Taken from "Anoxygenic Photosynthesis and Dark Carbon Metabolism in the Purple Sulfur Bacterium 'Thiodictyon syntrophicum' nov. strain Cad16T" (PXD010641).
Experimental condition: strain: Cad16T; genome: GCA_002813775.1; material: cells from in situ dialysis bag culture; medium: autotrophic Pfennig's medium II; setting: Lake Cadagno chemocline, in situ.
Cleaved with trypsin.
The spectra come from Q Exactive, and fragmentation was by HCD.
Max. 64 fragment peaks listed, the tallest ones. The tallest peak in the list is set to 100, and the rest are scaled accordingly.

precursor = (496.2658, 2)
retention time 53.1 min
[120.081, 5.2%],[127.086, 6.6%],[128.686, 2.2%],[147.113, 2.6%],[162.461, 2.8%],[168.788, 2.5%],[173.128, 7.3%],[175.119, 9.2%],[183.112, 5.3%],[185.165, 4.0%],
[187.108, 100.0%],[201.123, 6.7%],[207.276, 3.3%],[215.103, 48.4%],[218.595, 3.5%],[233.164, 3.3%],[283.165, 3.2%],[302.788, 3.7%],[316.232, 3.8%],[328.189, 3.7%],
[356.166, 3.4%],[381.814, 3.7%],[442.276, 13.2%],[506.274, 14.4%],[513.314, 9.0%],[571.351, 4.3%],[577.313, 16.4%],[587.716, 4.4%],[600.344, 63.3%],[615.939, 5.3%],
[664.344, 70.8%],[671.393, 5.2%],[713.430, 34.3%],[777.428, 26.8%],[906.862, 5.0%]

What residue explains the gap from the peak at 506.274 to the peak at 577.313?
A gap of 71.039 fits alanine (A), residue mass 71.037.

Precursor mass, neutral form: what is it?
The neutral mass is 990.517 Da, from (m/z − 1.00728) × 2.

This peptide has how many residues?
It has 9 residues.

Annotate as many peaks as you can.
y1 +R 175.12
y4 +AM[+15.9949]L 506.27
y5 +A 577.31
y6 +S 664.34
y7 +L 777.43
b2 +DV 215.10
b3 +L 328.19
y4-CH4SO 442.28
y5-CH4SO 513.31
y6-CH4SO 600.34
y7-CH4SO 713.43
a2 187.11
internal LS-CO 173.13
internal LS-H2O 183.11
internal LS 201.12

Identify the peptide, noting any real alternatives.
DVLSAAM[+15.9949]LR (99%)

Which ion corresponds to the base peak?
Peak m/z 187.108 -> a2: the first 2 residues (DV), charge 1+, minus CO.